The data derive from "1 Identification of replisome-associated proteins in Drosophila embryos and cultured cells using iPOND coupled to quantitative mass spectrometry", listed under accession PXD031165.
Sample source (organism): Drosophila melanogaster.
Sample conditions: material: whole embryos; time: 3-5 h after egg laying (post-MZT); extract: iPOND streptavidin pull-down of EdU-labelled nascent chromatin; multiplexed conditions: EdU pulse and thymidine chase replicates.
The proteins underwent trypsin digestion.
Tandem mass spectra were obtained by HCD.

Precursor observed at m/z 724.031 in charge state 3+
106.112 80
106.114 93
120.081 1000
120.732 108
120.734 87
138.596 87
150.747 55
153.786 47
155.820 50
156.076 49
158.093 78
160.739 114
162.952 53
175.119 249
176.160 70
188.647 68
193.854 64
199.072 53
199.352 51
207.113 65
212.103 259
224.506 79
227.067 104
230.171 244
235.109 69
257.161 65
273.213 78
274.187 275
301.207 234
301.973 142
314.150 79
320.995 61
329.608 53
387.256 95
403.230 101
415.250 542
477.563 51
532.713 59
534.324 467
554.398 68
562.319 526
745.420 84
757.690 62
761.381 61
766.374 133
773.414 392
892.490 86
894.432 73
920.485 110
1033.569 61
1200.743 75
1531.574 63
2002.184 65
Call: (tmt)-ANFPNFIQDQSFEEVR
P(correct): 99%
Other candidates: none
Calculated mass: 2169.0694 Da
Bond coverage: 11 of 15
Precursor neutral mass: 2169.071 Da
Stretches of unproven order: P4-N5, Q8-D9, S11-E13
Annotated peaks: 120.081 = F immonium; 158.093 = y1-NH3; 175.119 = y1; 207.113 = SF-CO internal; 212.103 = PN internal; 230.171 = intact tag; 235.109 = SF internal; 257.161 = y2-NH3; 273.213 = a1; 274.187 = y2; 301.207 = b1; 387.256 = a2; 403.230 = y3; 415.250 = b2; 534.324 = a3; 562.319 = b3; 745.420 = a5; 766.374 = y6; 773.414 = b5; 892.490 = a6; 894.432 = y7; 920.485 = b6; 1033.569 = b7